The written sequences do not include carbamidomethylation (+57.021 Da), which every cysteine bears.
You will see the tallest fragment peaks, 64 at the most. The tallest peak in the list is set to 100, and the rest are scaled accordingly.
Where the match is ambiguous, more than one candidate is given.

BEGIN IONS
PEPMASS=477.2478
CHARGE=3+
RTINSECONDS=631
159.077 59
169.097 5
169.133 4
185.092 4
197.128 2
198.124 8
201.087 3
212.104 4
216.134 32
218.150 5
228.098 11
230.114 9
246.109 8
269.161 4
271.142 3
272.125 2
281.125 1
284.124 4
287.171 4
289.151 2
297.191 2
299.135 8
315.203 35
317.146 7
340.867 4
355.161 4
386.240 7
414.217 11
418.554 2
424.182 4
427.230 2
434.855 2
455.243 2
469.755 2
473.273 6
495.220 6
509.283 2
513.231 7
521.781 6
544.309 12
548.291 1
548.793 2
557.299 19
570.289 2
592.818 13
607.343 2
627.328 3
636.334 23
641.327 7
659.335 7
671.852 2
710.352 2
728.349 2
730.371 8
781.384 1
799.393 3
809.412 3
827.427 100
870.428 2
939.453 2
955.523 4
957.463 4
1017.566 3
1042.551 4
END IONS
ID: no reliable match

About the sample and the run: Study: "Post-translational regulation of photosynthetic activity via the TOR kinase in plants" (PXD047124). Sample source (organism): Nicotiana benthamiana. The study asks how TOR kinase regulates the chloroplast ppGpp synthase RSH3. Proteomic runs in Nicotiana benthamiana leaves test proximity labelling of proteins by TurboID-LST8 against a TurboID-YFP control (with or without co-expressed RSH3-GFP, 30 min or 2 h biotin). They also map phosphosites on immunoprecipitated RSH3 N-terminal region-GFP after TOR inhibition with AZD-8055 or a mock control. The sample: material: leaf; treatment: AZD-8055 (TOR inhibitor); dose: 10 µM. Proteins were digested with trypsin. Spectra were acquired by HCD fragmentation; the instrument was Q Exactive.